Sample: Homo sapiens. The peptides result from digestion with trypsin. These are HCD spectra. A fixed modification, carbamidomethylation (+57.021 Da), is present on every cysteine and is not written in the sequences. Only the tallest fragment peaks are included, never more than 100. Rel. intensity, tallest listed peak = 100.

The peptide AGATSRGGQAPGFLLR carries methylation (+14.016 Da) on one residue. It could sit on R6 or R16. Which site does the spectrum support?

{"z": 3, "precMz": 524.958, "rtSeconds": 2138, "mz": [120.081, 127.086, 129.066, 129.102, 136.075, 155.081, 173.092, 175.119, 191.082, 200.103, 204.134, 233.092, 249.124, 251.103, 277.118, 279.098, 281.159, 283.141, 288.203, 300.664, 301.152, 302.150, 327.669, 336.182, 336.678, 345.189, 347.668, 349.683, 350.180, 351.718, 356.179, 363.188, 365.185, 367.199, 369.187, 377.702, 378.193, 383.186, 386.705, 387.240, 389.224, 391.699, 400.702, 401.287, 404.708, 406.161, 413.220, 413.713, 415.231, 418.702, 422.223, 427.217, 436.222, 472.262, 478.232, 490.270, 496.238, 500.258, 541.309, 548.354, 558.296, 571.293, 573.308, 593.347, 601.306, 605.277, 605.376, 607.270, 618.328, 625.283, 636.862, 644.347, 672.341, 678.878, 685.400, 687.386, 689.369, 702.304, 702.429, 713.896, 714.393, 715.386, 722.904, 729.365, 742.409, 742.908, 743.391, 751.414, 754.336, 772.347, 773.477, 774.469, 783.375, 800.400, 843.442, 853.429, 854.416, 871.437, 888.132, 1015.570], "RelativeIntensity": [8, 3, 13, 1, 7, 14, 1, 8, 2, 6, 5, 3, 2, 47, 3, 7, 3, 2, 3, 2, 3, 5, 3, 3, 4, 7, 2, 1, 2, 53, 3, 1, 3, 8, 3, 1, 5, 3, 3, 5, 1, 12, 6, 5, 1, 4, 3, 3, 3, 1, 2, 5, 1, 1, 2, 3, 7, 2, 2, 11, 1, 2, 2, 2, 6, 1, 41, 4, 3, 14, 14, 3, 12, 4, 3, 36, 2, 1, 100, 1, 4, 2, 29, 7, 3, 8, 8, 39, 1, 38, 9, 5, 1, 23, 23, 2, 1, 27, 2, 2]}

AGATSR[Methyl]GGQAPGFLLR, modified at R6. R6 accounts for y6++ at 351.718, y5+ at 605.376 and y6+ at 702.429, which R16 cannot do.

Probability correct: 0.99
Assignments:
- 175.119: y1+
- 288.203: y2+
- 401.287: y3+
- 548.354: y4+
- 605.376: y5+
- 702.429: y6+
- 351.718: y6++
- 387.240: y7++
- 1015.570: y10+
- 593.347: y11++
- 636.862: y12++
- 687.386: y13++
- 722.904: y14++
- 751.414: y15++
- 129.066: b2+
- 200.103: b3+
- 301.152: b4+
- 558.296: b6+
- 672.341: b8+
- 336.678: b8++
- 800.400: b9+
- 400.702: b9++
- 871.437: b10+
- 436.222: b10++
- 685.400: y6-NH3+
- 678.878: y13-NH3++
- 713.896: y14-H2O++
- 714.393: y14-NH3++
- 742.409: y15-H2O++
- 742.908: y15-NH3++
- 283.141: b4-H2O+
- 327.669: b8-H2O++
- 783.375: b9-NH3+
- 391.699: b9-H2O++
- 853.429: b10-H2O+
- 854.416: b10-NH3+
- 427.217: b10-H2O++
- 644.347: a8+
- 843.442: a10+
- 127.086: int PG-CO
- 155.081: int PG
- 173.092: int AT
- 302.150: int PGF
- 415.231: int PGFL
- 120.081: imm. F
Probable co-eluting peptide: DYFEEYGK/2 at m/z 525.72, with y2+ 204.134, b2+ 279.098, y3+ 367.199, y4+ 496.238, y5+ 625.283, y6+ 772.347